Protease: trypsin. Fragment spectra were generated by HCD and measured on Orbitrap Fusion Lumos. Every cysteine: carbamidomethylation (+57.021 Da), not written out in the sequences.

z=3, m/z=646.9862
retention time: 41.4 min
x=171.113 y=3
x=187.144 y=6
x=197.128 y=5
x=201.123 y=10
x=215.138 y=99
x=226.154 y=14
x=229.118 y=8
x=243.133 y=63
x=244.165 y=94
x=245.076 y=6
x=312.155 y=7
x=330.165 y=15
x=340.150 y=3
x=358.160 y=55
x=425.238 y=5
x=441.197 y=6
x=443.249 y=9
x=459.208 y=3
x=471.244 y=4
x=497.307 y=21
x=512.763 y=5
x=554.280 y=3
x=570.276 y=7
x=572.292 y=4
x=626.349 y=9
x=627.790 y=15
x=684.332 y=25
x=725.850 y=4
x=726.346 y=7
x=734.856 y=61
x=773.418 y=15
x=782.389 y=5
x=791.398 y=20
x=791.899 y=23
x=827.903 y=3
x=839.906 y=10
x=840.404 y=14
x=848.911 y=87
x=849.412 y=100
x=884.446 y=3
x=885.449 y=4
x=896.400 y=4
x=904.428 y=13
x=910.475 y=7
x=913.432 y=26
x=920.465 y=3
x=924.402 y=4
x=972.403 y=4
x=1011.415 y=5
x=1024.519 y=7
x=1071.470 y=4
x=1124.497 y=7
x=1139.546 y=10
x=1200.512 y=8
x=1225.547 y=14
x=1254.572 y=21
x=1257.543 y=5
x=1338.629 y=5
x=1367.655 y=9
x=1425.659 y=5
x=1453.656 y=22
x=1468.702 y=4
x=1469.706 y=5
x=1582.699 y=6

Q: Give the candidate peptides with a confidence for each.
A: LEN[Deamidated]LTLDDNHFEGPVPK
Est. probability: 99%

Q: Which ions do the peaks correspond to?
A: 244.165 [y2], 497.307 [y5], 626.349 [y6], 773.418 [y7], 910.475 [y8], 1024.519 [y9], 512.763 [y9^2], 1139.546 [y10], 570.276 [y10^2], 1254.572 [y11], 627.790 [y11^2], 1367.655 [y12], 684.332 [y12^2], 1468.702 [y13], 734.856 [y13^2], 791.398 [y14^2], 848.911 [y15^2], 913.432 [y16^2], 243.133 [b2], 358.160 [b3], 471.244 [b4], 572.292 [b5], 226.154 [y2-H2O], 725.850 [y13-H2O^2], 726.346 [y13-NH3^2], 839.906 [y15-H2O^2], 840.404 [y15-NH3^2], 904.428 [y16-H2O^2], 340.150 [b3-H2O], 554.280 [b5-H2O], 782.389 [b7-H2O], 215.138 [a2], 330.165 [a3], 443.249 [a4], 197.128 [internal PV], 201.123 [internal N[Deamidated]L-CO], 229.118 [internal N[Deamidated]L], 245.076 [internal EN[Deamidated]], 459.208 [internal EN[Deamidated]LT], 791.899 [y14^2 iso1], 849.412 [y15^2 iso1], 1469.706 [y13 iso1]

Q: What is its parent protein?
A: MDIS1-interacting receptor like kinase 2 (MIK2, Q8VZG8), residues 408 to 424; it is shared, with other genes numbering 4.

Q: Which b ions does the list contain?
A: b2, b3, b4 and b5.

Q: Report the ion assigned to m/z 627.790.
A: m/z 627.790 corresponds to y11^2, i.e. the last 11 residues (DDNHFEGPVPK), charge 2+.